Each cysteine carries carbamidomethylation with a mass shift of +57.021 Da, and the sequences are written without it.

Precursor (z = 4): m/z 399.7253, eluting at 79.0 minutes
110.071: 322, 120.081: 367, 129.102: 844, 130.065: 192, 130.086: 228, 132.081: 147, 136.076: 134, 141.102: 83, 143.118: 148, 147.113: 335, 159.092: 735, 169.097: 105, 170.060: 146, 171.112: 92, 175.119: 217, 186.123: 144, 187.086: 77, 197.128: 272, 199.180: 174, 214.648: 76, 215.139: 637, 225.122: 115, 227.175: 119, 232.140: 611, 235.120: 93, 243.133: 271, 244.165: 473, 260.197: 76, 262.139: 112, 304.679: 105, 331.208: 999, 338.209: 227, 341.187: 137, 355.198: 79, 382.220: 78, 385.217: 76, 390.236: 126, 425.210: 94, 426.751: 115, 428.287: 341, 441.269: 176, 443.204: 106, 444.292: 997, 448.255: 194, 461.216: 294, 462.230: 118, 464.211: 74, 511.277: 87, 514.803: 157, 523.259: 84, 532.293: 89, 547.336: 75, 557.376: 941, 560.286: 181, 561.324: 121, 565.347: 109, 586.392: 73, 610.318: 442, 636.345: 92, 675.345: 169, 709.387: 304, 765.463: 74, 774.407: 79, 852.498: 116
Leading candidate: INVKFDAVVGYKDK (90%)
PTMs: none
Elemental formula: C74H118N18O21
Calculated mass: 1594.8719 Da
Explained intensity: 20%
Bonds covered: 5 of 13
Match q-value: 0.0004
Organism: Mus musculus
Measured neutral mass: 1594.872 Da
Residues the ladder does not order: I1-V8, G10-Y11
Fragment ions: 147.113 [y1] | 262.139 [y2] | 390.236 [y3] | 610.318 [y5] | 709.387 [y6] | 355.198 [y6 2+] | 129.102 [y1-H2O] | 130.086 [y1-NH3] | 120.081 [immonium F] | 136.076 [immonium Y]

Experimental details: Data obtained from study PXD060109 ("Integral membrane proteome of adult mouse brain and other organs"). The sample originates from Mus musculus. Experimental condition: genotype: wild type; material: kidney; extract: integral membrane fraction (carbonate-extracted); time: adult. The digestion used trypsin.